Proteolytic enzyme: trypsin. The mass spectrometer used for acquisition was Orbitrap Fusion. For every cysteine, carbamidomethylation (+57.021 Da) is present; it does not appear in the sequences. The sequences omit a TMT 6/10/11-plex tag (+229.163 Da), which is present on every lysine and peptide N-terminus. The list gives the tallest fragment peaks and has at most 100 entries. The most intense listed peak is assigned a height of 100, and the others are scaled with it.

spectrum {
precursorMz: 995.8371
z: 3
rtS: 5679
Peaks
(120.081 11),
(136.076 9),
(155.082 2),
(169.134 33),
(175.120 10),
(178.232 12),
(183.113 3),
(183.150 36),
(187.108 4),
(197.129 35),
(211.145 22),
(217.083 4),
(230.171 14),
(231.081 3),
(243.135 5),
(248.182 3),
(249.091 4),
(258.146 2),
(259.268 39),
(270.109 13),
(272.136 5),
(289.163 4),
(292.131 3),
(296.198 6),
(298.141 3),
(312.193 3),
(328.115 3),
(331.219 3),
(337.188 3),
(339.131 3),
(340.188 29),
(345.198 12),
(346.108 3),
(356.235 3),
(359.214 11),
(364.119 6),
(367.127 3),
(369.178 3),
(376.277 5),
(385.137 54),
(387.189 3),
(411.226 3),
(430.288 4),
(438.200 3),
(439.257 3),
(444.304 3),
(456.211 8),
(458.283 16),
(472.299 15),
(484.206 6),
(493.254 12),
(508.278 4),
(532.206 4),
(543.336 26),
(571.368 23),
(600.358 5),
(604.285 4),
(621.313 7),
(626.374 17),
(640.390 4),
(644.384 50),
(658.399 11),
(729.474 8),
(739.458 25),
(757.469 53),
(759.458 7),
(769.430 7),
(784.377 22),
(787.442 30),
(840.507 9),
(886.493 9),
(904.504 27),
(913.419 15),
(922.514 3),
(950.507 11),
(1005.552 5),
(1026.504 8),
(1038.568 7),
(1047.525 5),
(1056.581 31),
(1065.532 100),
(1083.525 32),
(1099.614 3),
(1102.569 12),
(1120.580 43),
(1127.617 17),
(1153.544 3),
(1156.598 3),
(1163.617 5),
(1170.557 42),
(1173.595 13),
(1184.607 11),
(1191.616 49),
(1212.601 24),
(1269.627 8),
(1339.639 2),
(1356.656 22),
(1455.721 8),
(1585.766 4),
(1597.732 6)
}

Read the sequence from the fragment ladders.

Neutral precursor mass: 2984.489 Da, from m/z 995.8371 at charge 3+.

Here is the y series, read from the C-terminus and starting from water plus a proton (19.018):
y1 175.120: +156.102 = R
y2 289.163: +114.043 = N
y4 493.254: +204.091 = tentatively F + G, order unknown
y5 621.313: +128.059 = Q
y6 784.377: +163.064 = Y
y7 913.419: +129.042 = E
y8 1026.504: +113.085 = L/I
y9 1083.525: +57.021 = G
y10 1170.557: +87.032 = S
y11 1269.627: +99.070 = V
y12 1356.656: +87.029 = S
y13 1455.721: +99.065 = V
Gap between the last y ion and the whole peptide (MH+): 1529.78 = an open gap

We read the b series from the N-terminus, starting from a proton (1.007):
b1 359.214: +358.207 = E with the terminal +229.16
b2 472.299: +113.085 = L/I
b3 543.336: +71.037 = A
b4 644.384: +101.048 = T
b5 757.469: +113.085 = L/I
b6 904.504: +147.035 = M(+15.99)
b7 1005.552: +101.048 = T
b8 1120.580: +115.028 = D
b9 1191.616: +71.036 = A

Joining the ladders at b 1191.616 and y 1455.721: 339.17 = an open gap

The steps fix ELATLM[Oxidation]TDA(339.17 Da)VSVSGLEYQ(204.091 Da)NR, where a mass stands for residues that they leave open. L is written for L/I.

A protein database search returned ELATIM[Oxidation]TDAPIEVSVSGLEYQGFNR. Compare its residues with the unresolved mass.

- PIE: calculated 339.179, observed 339.17
- GF: calculated 204.090, observed 204.091
The peptide's calculated mass is 2984.500 Da.

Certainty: 99%
Ions assigned: {"y1": 175.12, "y2": 289.16, "y4": 493.25, "y5": 621.31, "y6": 784.38, "y7": 913.42, "y8": 1026.50, "y9": 1083.53, "y10": 1170.56, "y11": 1269.63, "y12": 1356.66, "y13": 1455.72, "b1": 359.21, "b2": 472.30, "b3": 543.34, "b4": 644.38, "b5": 757.47, "b6": 904.50, "b7": 1005.55, "b8": 1120.58, "b9": 1191.62, "y2-NH3": 272.14, "y5-NH3": 604.29, "y12-NH3": 1339.64, "b4-H2O": 626.37, "b5-H2O": 739.46, "b6-CH4SO": 840.51, "b6-H2O": 886.49, "b8-CH4SO": 1056.58, "b8-H2O": 1102.57, "b9-CH4SO": 1127.62, "a1": 331.22, "a2": 444.30, "a5": 729.47, "a9": 1163.62, "internal PI-CO": 183.15, "internal VS": 187.11, "internal PI": 211.15, "internal TD": 217.08, "internal M[Oxidation]T-H2O": 231.08, "internal IE": 243.14, "internal M[Oxidation]T": 249.09, "internal SGL": 258.15, "internal YQ": 292.13, "internal PIE": 340.19, "internal M[Oxidation]TD-H2O": 346.11, "internal M[Oxidation]TD": 364.12, "internal SGLE": 387.19, "internal APIE": 411.23, "internal PIEV": 439.26, "imm. F": 120.08, "imm. Y": 136.08, "whole tag": 230.17}